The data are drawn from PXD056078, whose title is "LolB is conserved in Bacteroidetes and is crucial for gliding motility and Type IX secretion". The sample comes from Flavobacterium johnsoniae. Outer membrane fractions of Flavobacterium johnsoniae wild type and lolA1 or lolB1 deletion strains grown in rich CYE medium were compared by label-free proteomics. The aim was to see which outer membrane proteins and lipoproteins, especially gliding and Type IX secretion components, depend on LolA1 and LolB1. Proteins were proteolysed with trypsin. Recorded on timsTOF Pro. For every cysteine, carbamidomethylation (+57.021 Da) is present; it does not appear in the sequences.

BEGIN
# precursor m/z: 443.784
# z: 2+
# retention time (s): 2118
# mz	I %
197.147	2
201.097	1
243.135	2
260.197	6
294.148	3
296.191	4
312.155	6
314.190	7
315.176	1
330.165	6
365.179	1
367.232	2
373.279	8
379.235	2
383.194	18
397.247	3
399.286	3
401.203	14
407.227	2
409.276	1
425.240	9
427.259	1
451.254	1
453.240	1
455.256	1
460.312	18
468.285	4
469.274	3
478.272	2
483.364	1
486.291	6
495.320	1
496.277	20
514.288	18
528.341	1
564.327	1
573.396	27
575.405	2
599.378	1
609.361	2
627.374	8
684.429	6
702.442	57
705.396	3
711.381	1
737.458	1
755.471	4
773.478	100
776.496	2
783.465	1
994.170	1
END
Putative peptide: IAEISLIK (confident)
Mods: none; Share of listed intensity explained: 78%; Bond coverage: 6 of 7; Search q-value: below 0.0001; Residues the ladder does not order: I7-K8
Marked peaks: y_7 at 773.478 | y_6 at 702.442 | y_5 at 573.396 | b_5-H2O at 496.277 | y_4 at 460.312 | b_5 at 514.288 | int AEIS at 401.203 | y_3 at 373.279 | b_6 at 627.374 | a_5 at 486.291 | y_6-H2O at 684.429 | int EIS at 330.165 | int EIS-H2O at 312.155 | y_2 at 260.197 | y_7-H2O at 755.471 | b_6-H2O at 609.361 | int EI at 243.135 | a_6 at 599.378 | b_4 at 427.259